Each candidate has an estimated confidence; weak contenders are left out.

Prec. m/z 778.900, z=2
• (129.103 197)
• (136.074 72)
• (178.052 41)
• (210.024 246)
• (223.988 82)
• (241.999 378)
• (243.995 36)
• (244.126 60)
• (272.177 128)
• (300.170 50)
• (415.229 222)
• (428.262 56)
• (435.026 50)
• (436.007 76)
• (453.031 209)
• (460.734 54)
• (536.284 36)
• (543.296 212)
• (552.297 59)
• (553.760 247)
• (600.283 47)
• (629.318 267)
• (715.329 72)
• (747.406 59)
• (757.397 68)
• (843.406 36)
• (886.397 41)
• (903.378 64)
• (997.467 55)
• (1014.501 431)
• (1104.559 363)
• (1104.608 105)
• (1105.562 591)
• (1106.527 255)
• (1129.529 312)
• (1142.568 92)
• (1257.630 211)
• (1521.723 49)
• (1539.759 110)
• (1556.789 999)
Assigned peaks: y_4 at 415.23; y_9 at 1014.50; y_10 +D at 1129.53; y_11 +K at 1257.63; y_11^2 at 629.32; b_2 +WL at 300.17; b_3 +K at 428.26; b_4 +D at 543.30; b_9 at 1142.57; y_1-18 at 129.10; y_2-17 at 244.13; y_9-17 at 997.47; a_2 at 272.18; precursor at 1556.79; int(PENMK) at 600.28
Putative IDs: {"WLKDPENMKPGNK": "90%"}
Mods: none | Chemical formula: C69H109N19O20S | Theoretical neutral mass: 1555.7817 Da | Explained intensity: 50% | Bonds covered: 4 of 12 | Measured neutral mass: 1555.785 Da | Order taken from the database: W1-L2, P5-K9, P10-K13

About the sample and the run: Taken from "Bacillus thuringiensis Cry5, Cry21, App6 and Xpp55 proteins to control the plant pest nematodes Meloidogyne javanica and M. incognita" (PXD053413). Origin (species): Bacillus thuringiensis. Protein cleavage by trypsin. Spectra were acquired on TripleTOF 6600.